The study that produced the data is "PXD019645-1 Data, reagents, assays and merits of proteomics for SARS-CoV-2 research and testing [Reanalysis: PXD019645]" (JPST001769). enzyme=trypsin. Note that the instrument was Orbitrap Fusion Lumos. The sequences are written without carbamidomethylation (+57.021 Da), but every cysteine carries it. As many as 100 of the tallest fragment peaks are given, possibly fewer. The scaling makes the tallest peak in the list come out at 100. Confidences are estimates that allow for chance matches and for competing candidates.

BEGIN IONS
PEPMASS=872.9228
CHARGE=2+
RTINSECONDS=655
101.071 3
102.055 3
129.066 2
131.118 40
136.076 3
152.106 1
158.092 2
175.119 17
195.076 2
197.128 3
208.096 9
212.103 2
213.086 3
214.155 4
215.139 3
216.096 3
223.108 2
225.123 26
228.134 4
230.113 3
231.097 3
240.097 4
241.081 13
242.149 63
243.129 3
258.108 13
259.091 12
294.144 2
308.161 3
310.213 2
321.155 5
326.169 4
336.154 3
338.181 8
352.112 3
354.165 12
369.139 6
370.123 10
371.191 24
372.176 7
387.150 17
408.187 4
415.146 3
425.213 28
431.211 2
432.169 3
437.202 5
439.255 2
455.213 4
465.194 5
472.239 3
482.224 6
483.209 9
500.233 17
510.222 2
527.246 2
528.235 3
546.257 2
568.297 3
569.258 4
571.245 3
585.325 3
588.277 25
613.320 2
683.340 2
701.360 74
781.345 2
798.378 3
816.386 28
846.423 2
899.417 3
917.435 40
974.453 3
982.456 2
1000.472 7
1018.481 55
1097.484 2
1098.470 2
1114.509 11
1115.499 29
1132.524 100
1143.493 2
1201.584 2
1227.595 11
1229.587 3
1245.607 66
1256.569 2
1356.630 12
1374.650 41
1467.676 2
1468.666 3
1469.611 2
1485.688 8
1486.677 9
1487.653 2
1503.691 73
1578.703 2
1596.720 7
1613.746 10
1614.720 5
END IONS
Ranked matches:
* LQEELNTTDLYSYR (confidence 0.99)
Elemental formula: C76H117N19O28
Precursor error: -0.3 ppm
Backbone bonds with an ion: 12 of 13
Measured neutral mass: 1743.831 Da
Assignments: 101.07 [imm Q] | 102.06 [imm E] | 136.08 [imm Y] | 158.09 [y1-NH3] | 175.12 [y1] | 214.16 [a2] | 216.10 [internal NT] | 225.12 [b2-NH3] | 228.13 [internal LN] | 230.11 [internal QE-CO] | 231.10 [internal EE-CO] | 240.10 [internal QE-H2O] | 241.08 [internal EE-H2O] | 242.15 [b2] | 258.11 [internal QE] | 259.09 [internal EE] | 321.16 [y2-NH3] | 338.18 [y2] | 354.17 [b3-NH3] | 369.14 [internal QEE-H2O] | 371.19 [b3] | 372.18 [internal EEL] | 387.15 [internal QEE] | 408.19 [y3-NH3] | 425.21 [y3] | 431.21 [internal TTDL] | 432.17 [internal NTTD] | 472.24 [a4] | 482.22 [b4-H2O] | 483.21 [b4-NH3] | 500.23 [b4] | 527.25 [internal LYSY] | 571.25 [y4-NH3] | 585.33 [a5] | 588.28 [y4] | 613.32 [b5] | 701.36 [y5] | 798.38 [y6-H2O] | 816.39 [y6] | 899.42 [y7-H2O] | 917.44 [y7] | 1000.47 [y8-H2O] | 1018.48 [y8] | 1114.51 [y9-H2O] | 1115.50 [y9-NH3] | 1132.52 [y9] | 1227.60 [y10-H2O] | 1245.61 [y10] | 1356.63 [y11-H2O] | 1374.65 [y11] | 1485.69 [y12-H2O] | 1486.68 [y12-NH3] | 1503.69 [y12] | 1613.75 [y13-H2O] | 1614.72 [y13-NH3]